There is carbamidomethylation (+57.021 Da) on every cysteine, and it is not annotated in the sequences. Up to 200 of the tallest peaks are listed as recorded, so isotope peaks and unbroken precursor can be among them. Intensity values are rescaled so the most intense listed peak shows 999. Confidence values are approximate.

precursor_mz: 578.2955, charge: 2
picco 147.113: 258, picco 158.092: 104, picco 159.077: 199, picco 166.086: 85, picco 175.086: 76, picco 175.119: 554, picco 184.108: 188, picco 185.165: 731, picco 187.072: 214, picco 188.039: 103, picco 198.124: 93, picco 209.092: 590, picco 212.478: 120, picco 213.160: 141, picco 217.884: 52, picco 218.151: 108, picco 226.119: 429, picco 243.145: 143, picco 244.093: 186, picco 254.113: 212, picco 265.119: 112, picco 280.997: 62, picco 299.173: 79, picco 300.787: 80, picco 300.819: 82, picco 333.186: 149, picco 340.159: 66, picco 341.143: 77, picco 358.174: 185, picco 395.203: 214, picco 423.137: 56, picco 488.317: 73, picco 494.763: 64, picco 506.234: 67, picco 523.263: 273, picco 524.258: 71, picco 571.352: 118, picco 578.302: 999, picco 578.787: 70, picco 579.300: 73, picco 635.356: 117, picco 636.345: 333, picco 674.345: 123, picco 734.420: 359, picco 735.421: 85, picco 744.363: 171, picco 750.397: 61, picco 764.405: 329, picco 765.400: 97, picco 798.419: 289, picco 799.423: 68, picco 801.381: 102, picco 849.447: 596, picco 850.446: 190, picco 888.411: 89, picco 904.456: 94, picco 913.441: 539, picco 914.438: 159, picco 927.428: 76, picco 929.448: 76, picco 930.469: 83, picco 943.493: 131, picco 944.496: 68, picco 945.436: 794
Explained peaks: 175.119 y1 +R, 488.317 y4 +SII, 635.356 y5 +M(+15.99), 798.419 y6 +Y, 913.441 y7 +D, 243.145 b2 +NK, 358.174 b3 +D, 158.092 y1-NH3, 571.352 y5-CH4SO, 734.420 y6-CH4SO, 849.447 y7-CH4SO, 226.119 b2-NH3, 340.159 b3-H2O, 341.143 b3-NH3, 735.421 y6-CH4SO+i, 799.423 y6+i, 850.446 y7-CH4SO+i, 914.438 y7+i
Rank 1: NKDYM(+15.99)SIIR (near certain, 99%)
PTMs: oxidation on M5
Calculated monoisotopic mass: 1154.5754 Da
Explained intensity: 33%
Species: Rattus norvegicus
Observed mass: 1154.576 Da
Residues whose order the peaks leave open: N1-K2, S6-I8

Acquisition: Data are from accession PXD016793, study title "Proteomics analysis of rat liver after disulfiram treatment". Species: Rattus norvegicus. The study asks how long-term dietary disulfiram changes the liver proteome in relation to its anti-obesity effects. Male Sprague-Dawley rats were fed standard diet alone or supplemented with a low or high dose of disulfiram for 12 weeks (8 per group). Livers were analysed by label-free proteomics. Proteolysis: trypsin. The instrument was Q Exactive, and the fragmentation method was HCD.